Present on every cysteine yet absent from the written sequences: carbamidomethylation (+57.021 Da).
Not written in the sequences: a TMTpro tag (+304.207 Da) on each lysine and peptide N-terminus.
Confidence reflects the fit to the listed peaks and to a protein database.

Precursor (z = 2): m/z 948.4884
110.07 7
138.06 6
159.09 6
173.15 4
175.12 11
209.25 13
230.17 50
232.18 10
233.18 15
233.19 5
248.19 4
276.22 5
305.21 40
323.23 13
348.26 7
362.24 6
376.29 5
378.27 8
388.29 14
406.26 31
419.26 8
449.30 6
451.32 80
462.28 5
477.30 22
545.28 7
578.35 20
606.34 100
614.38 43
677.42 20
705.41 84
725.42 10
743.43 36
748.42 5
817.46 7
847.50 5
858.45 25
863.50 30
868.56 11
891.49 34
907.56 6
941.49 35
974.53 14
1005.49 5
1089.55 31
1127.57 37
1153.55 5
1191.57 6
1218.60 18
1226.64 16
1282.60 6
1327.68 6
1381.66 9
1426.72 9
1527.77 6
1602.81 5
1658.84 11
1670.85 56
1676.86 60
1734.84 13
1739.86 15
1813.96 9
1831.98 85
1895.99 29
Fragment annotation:
451.32	y1
614.38	y2
743.43	y3
858.45	y4
1005.49	y5
1191.57	y6
406.26	b1
477.30	b2
606.34	b3
705.41	b4
891.49	b5
1153.55	b7
1282.60	b8
725.42	y3-H2O
941.49	y5-CH4SO
1127.57	y6-CH4SO
1226.64	y7-CH4SO
1426.72	y9-CH4SO
974.53	b6-CH4SO
1089.55	b7-CH4SO
1218.60	b8-CH4SO
1381.66	b9-CH4SO
378.27	a1
449.30	a2
578.35	a3
677.42	a4
863.50	a5
1895.99	prec
159.09	W immonium
305.21	whole tag
Candidate: TAEVWM(+15.99)DEYK (confidence 0.99)
Modifications: oxidation on M6
Formula: C73[13C]14H132N14[15N]4O26S
Share of listed intensity explained: 62%

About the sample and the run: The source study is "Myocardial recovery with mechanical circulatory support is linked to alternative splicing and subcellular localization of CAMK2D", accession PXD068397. Species sampled: Homo sapiens. Proteolysis: trypsin. Instrument = Q Exactive HF-X. The software merged each recognised isotope cluster into one peak at charge 1.